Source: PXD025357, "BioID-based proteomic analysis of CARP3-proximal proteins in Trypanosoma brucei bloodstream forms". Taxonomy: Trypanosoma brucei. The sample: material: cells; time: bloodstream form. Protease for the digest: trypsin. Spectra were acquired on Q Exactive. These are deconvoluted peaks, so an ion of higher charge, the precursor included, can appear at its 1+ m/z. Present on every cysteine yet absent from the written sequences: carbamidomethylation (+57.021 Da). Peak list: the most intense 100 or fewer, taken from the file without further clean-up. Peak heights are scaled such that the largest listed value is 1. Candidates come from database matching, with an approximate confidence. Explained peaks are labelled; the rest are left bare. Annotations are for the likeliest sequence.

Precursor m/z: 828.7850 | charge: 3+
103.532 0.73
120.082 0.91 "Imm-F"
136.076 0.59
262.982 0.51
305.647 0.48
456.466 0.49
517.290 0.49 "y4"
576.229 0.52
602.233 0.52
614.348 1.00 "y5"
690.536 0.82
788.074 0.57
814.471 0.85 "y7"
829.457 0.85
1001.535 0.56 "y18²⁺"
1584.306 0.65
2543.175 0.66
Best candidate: VQTGPLQTAASIDFLQSLPEQLK (toss-up, 60%)